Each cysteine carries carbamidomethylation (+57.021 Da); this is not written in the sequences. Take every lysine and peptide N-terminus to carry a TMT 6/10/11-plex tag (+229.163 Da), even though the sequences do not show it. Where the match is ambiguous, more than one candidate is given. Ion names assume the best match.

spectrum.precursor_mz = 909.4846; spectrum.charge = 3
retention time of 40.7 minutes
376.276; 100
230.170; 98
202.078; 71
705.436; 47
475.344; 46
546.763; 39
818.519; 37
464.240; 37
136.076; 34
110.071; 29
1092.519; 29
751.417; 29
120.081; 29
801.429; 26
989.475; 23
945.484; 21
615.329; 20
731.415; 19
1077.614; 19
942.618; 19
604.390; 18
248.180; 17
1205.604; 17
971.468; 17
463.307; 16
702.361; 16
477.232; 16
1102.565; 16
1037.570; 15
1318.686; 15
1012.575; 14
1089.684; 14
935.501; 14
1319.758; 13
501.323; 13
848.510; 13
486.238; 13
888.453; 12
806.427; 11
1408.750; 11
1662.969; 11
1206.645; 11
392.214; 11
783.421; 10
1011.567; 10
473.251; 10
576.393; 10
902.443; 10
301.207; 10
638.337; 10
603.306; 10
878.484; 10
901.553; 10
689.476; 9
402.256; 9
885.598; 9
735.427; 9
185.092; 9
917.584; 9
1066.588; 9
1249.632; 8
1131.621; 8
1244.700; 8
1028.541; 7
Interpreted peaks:
  376.276 y1
  475.344 y2
  604.390 y3
  705.436 y4
  818.519 y5
  917.584 y6
  1077.614 y7
  1408.750 y10
  473.251 b2
  615.329 b4
  702.361 b5
  801.429 b6
  888.453 b7
  945.484 b8
  1092.519 b9
  1205.604 b10
  1318.686 b11
  783.421 b6-H2O
  230.170 intact tag
Putative peptide: ENAASVSGM(ox)LLTTECVITEVK
Est. probability: 99%
Elemental formula: C110[13C]8H202N26[15N]2O40S2; Calculated monoisotopic mass: 2725.4284 Da; Precursor error: +1.3 ppm; Intensity explained: 43%; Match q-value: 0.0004; Residues the ladder does not order: E1-N2, T12-E14

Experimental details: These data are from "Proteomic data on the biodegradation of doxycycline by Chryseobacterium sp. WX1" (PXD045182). Sample organism: Chryseobacterium sp. P567. Recorded for this sample: strain: WX1; material: cells; time: 24 h; medium: doxycycline degradation medium. Digestion enzyme: trypsin. Setup: Orbitrap Exploris 480, HCD.